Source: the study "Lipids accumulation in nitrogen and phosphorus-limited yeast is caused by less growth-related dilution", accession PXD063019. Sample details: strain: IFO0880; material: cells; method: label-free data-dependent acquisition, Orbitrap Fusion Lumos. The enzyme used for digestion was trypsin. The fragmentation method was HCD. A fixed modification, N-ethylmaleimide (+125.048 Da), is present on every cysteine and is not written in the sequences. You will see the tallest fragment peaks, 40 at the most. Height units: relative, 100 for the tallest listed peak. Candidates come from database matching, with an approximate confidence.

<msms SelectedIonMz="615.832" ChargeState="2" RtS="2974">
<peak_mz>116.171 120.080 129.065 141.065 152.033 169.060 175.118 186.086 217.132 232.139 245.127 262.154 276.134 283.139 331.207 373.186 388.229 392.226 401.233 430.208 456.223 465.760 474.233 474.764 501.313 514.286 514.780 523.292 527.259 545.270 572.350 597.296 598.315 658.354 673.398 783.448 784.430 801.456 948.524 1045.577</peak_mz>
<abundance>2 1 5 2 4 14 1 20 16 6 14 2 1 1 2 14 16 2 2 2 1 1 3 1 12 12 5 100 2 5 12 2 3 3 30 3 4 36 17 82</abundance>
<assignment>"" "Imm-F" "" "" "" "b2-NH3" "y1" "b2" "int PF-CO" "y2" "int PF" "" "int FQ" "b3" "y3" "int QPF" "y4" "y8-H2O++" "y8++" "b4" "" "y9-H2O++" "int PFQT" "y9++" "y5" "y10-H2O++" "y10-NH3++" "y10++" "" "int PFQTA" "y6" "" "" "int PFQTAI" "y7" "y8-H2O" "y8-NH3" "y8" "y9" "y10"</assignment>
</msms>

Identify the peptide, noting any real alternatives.
  GQPFQTAIGVGR, 0.99

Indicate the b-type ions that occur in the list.
b2, b3 and b4.

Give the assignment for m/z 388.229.
What appears at m/z 388.229 is y4, namely the last 4 residues (GVGR), charge 1+.

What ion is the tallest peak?
Peak m/z 523.292 -> y10++: the last 10 residues (PFQTAIGVGR), charge 2+.